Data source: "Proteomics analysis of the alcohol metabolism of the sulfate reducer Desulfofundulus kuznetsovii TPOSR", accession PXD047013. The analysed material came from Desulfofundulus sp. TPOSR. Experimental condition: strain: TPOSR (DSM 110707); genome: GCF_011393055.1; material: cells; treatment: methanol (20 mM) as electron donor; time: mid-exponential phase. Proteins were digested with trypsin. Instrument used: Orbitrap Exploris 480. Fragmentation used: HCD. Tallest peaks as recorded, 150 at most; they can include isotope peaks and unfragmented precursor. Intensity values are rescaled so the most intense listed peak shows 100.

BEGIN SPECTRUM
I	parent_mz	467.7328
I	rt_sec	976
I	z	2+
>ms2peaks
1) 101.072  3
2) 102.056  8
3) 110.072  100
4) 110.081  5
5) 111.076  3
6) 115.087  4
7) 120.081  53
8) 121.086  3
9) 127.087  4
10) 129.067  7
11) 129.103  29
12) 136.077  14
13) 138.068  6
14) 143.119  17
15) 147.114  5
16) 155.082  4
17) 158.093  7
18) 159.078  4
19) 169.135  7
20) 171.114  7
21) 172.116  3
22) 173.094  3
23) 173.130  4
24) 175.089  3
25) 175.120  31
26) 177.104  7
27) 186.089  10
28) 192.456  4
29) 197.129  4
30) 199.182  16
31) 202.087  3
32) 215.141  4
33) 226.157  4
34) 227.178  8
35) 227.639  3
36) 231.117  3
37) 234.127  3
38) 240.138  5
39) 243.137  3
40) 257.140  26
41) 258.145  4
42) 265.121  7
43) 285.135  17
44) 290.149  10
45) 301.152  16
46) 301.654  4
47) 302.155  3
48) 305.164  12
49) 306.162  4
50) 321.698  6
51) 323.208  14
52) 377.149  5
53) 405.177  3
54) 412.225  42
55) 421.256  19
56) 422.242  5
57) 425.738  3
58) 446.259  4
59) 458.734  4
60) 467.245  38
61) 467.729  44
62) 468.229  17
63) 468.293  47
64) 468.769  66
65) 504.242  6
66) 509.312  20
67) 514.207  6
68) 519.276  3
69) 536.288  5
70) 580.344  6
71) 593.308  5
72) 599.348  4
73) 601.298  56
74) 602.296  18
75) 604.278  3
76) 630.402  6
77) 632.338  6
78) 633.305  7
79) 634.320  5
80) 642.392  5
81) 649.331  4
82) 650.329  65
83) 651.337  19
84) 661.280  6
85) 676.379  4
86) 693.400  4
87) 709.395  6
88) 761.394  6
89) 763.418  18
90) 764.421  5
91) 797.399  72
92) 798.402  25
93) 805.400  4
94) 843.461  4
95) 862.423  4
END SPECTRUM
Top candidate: HFNDFVR (secure)
Chemical formula: C43H59N13O11 | Monoisotopic mass: 933.4457 Da | Error: +5.7 ppm | Intensity explained: 43% | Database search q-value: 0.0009 | From protein: DEAD/DEAH box helicase (GFC01_00860, A0A6N7INE7) | Observed mass: 933.451 Da | Peptide ends: one end was not made by the enzyme | Residues the ladder does not order: none
Ions assigned: y1 at 175.120, y3 at 421.256, y4 at 536.288, y5 at 650.329, y6 at 797.399, b2 at 285.135, b4 at 514.207, b5 at 661.280, y1-NH3 at 158.093, y5-NH3 at 633.305, a2 at 257.140, prec-H2O(2+) at 458.734, prec(2+) at 467.729, internal FND at 377.149, Imm-H at 110.072, Imm-F at 120.081, Imm-H iso1 at 111.076, Imm-F iso1 at 121.086, a2 iso1 at 258.145, prec(2+) iso1 at 468.229, y5 iso1 at 651.337, y6 iso1 at 798.402